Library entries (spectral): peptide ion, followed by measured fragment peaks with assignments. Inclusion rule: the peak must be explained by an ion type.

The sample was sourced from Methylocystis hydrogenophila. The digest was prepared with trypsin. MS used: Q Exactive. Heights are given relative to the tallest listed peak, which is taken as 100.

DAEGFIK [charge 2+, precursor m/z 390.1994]
84.045 5 E-H2O immonium
84.081 10 K-NH3 immonium
86.097 33 L/I immonium
88.040 19 a1
102.055 13 E immonium
120.081 17 F immonium
129.102 16 y1-H2O
130.086 13 y1-NH3
147.113 34 y1
159.076 100 a2
169.061 5 b2-H2O
173.092 5 int AE-CO
177.102 2 int GF-CO
187.071 39 b2
201.086 4 int AE
205.097 3 int GF
242.186 2 y2-H2O
260.197 15 y2
316.130 2 int EGF-H2O
334.140 13 int EGF
373.136 2 b4
407.266 3 y3
447.222 1 int EGFI
464.287 26 y4
575.320 12 y5-H2O
593.329 32 y5
664.369 3 y6
Match confidence: 99%